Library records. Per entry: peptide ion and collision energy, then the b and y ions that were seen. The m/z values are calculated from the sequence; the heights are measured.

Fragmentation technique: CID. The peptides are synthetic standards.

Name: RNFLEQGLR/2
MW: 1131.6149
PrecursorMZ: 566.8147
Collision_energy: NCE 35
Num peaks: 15
175.119 23 y1
271.151 10 b2
345.224 6 y3
418.220 10 b3
423.217 6 b7^2
473.283 100 y4
531.304 29 b4
602.326 16 y5
660.346 90 b5
715.410 19 y6
788.405 23 b6
845.426 32 b7
862.478 32 y7
958.510 39 b8
976.521 48 y8

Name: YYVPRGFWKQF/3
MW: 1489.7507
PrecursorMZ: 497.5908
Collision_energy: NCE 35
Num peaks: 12
166.086 3 y1
294.145 2 y2
327.134 29 b2
406.708 2 y6^2
426.202 7 b3
442.227 2 b7^2
533.285 48 y8^2
582.819 100 y9^2
599.314 2 b9^2
608.319 1 y4
663.343 2 b10^2
664.351 26 y10^2

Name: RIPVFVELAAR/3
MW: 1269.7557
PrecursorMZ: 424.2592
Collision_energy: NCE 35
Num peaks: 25
175.119 8 y1
215.642 4 y4^2
233.660 3 b4^2
246.156 20 y2
270.192 2 b2
280.164 9 y5^2
307.195 8 b5^2
317.193 49 y3
329.698 28 y6^2
356.729 53 b6^2
367.245 7 b3
403.232 11 y7^2
430.277 33 y4
452.766 1 y8^2
466.314 14 b4
477.792 100 b8^2
501.293 2 y9^2
513.311 30 b9^2
548.829 7 b10^2
557.835 5 y10^2
559.320 41 y5
613.382 42 b5
658.388 6 y6
712.450 12 b6
841.493 10 b7

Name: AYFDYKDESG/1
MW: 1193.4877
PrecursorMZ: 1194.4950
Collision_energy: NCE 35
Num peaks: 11
407.141 7 y4
497.203 23 b4
535.236 58 y5
660.266 75 b5
698.299 100 y6
788.361 17 b6
813.326 19 y7
903.388 57 b7
960.395 22 y8
1032.431 61 b8
1119.463 18 b9

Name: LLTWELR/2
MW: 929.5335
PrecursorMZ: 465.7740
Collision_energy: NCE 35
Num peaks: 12
175.119 2 y1
227.175 29 b2
288.203 5 y2
328.223 10 b3
352.690 13 y5^2
417.246 5 y3
514.302 1 b4
603.325 15 y4
643.345 2 b5
704.373 100 y5
756.429 2 b6
817.457 3 y6

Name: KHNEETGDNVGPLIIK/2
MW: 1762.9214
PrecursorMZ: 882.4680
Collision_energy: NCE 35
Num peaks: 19
373.281 5 y3
456.196 5 b8^2
484.792 6 y9^2
513.218 1 b9^2
562.752 4 b10^2
583.418 44 y5
591.263 21 b11^2
639.789 2 b12^2
640.439 100 y6
692.870 1 y13^2
696.331 10 b13^2
752.873 9 b14^2
809.415 6 b15^2
818.420 4 y15^2
853.551 1 y8
1124.497 12 b10
1181.518 67 b11
1617.823 3 b15
1635.834 3 y15

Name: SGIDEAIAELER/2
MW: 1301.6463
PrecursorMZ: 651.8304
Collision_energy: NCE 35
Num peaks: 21
258.145 5 b3
304.162 12 y2
373.172 11 b4
417.246 23 y3
465.748 3 y8^2
502.214 12 b5
523.262 2 y9^2
546.288 46 y4
573.251 33 b6
579.804 12 y10^2
608.314 10 y11^2
617.325 100 y5
686.336 40 b7
730.409 61 y6
757.373 25 b8
801.446 42 y7
886.415 16 b9
930.489 18 y8
999.499 15 b10
1045.516 30 y9
1128.542 7 b11

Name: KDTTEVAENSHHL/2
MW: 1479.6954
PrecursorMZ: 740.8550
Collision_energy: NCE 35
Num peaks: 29
244.129 5 b2
269.161 15 y2
337.671 1 b6^2
345.177 3 b3
406.220 4 y3
446.225 2 b4
453.725 1 y8^2
493.252 5 y4
518.246 2 y9^2
538.249 1 b10^2
568.770 2 y10^2
575.267 10 b5
606.778 5 b11^2
607.295 22 y5
619.294 9 y11^2
674.336 27 b6
675.308 100 b12^2
676.807 37 y12^2
745.373 1 b7
807.374 52 y7
874.415 13 b8
906.443 31 y8
988.458 9 b9
1035.485 13 y9
1075.490 6 b10
1136.533 9 y10
1212.549 36 b11
1237.581 11 y11
1352.608 8 y12

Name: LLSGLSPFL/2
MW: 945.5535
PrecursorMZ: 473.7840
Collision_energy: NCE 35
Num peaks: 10
227.175 2 b2
279.170 1 y2
314.207 2 b3
371.229 7 b4
376.223 15 y3
463.255 100 y4
484.313 78 b5
571.345 12 b6
720.393 3 y7
815.466 10 b8

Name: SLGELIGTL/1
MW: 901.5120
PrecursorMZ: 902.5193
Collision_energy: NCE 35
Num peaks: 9
387.187 3 b4
403.255 7 y4
500.271 37 b5
516.339 13 y5
613.356 100 b6
645.382 2 y6
670.377 33 b7
702.403 11 y7
771.425 87 b8

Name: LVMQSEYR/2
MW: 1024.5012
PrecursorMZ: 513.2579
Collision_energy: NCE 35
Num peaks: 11
213.160 30 b2
338.182 10 y2
344.200 3 b3
407.182 70 y6^2
456.716 27 y7^2
467.225 10 y3
472.259 10 b4
554.257 23 y4
682.315 27 y5
688.333 3 b6
813.356 100 y6

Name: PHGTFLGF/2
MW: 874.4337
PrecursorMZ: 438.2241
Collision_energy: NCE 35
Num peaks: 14
166.086 44 y1
223.108 67 y2
235.119 3 b2
292.140 2 b3
327.174 2 b6^2
336.192 13 y3
355.685 7 b7^2
393.188 3 b4
483.260 3 y4
540.257 19 b5
584.308 1 y5
641.329 2 y6
653.341 100 b6
710.362 64 b7

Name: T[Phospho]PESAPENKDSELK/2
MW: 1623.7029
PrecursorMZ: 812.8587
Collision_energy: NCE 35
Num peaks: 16
260.197 4 y2
476.271 8 y4
530.269 4 y9^2
591.298 2 y5
609.304 20 y11^2
673.825 56 y12^2
719.393 3 y6
722.352 100 y13^2
739.806 1 b13^2
833.436 2 y7
1059.532 11 y9
1130.569 3 y10
1149.446 2 b10
1217.601 9 y11
1365.521 2 b12
1478.605 1 b13

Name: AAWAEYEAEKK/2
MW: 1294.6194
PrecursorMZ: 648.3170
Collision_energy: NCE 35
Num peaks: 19
275.208 10 y2
329.161 13 b3
400.198 9 b4
404.250 2 y3
475.287 10 y4
484.240 6 y8^2
529.241 5 b5
577.280 100 y9^2
604.330 12 y5
612.798 20 y10^2
692.304 3 b6
767.393 31 y6
821.346 5 b7
892.384 4 b8
896.436 39 y7
967.473 43 y8
1021.426 9 b9
1149.521 1 b10
1153.552 7 y9